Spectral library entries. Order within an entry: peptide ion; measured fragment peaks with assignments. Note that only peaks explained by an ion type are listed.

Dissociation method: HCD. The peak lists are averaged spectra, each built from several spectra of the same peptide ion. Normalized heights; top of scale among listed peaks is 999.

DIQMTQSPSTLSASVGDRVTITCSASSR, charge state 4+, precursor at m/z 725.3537
201.123 581 a2+
229.118 250 b2+
230.115 82 int. TQ
343.142 89 int. QMT-H2O
349.183 68 y3+
357.177 551 b3+
361.154 66 int. QMT
420.218 69 y4+
488.217 114 b4+
507.251 183 y5+
589.267 132 b5+
590.809 226 y11++
610.261 214 y6+
676.833 740 y13++
711.308 294 y7+
769.883 797 y15++
804.356 163 b7+
805.401 497 y16++
824.394 106 y8+
839.913 120 y17-H2O++
848.917 999 y17++
896.458 34 y18-H2O++
905.461 139 y18++
925.445 93 y9+
955.986 104 y19++
956.484 141 y19++ 13C
999.504 76 y20++
1039.022 94 y21-H2O++
1048.030 280 y21++
1091.533 87 y22++
1092.040 154 y22++ 13C
Match confidence: near certain